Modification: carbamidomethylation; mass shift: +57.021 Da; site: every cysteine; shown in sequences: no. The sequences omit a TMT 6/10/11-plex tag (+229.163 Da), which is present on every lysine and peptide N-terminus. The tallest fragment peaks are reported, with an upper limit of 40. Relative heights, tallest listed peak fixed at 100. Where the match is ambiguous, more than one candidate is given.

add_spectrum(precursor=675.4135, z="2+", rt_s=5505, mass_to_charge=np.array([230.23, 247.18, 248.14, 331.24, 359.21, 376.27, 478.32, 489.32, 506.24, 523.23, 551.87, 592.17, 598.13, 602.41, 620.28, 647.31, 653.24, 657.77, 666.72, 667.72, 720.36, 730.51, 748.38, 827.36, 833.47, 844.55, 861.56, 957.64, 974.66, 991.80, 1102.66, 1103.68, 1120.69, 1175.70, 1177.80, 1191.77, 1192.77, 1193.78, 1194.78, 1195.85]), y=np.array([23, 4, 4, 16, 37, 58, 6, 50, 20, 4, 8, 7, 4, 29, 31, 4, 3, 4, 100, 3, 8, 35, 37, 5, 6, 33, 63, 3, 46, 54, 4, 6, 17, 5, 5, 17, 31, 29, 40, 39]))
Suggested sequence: EFNGAIIK
Confidence: 0.99
Formula: C57[13C]8H106N12[15N]2O16
Calculated mass: 1348.8120 Da
Backbone bonds with an ion: 6 of 7
Protein match: Transcription initiation factor TFIID subunit 15 (PAPYR_3551, A0ABQ8ULV8)
Species: Paratrimastix pyriformis
What each peak is: a1 (331.24), b1 (359.21), y1 (376.27), a2 (478.32), y2 (489.32), b2 (506.24), y3 (602.41), b3 (620.28), p-H2O++ (666.72), a5 (720.36), y5 (730.51), b5 (748.38), a6 (833.47), y6 (844.55), b6 (861.56), b7-NH3 (957.64), b7 (974.66), y7 (991.80)

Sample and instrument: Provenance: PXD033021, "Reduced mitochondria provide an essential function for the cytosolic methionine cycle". Origin (species): Paratrimastix pyriformis. Sample details: material: cells; tmt channels: differential centrifugation subcellular fractions (LOPIT). Enzyme used for proteolysis: trypsin. Instrument = Orbitrap Fusion; fragmentation = CID. MS2 resolution: low (0.5 m/z tolerance).